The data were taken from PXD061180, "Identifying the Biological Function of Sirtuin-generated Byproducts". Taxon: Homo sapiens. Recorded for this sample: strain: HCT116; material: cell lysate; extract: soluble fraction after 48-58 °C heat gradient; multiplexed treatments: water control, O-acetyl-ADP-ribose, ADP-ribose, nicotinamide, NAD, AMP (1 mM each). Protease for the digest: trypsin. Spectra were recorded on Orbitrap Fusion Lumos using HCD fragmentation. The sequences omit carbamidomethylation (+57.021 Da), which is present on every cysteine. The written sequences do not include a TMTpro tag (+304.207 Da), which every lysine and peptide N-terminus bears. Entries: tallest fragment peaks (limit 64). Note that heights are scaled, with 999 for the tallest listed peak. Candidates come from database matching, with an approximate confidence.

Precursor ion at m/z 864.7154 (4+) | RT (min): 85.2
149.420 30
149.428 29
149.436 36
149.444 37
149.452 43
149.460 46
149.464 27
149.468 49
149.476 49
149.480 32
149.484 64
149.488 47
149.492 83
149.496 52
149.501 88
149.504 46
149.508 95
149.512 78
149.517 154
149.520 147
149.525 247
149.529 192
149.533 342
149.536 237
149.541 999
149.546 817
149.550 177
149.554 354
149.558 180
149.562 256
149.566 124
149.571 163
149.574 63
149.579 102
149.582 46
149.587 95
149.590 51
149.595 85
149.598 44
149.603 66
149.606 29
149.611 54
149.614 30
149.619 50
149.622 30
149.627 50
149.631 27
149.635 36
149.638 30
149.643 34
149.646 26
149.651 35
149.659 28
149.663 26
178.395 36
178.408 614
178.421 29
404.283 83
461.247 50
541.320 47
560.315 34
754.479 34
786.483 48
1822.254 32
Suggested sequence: VPGPVQQALQSAEM[Oxidation]SLDEIEQVILVGGATR - low, 60%
Assigned peaks: 404.283 b1 | 461.247 y5 | 560.315 y6 | 754.479 b5 | 786.483 y8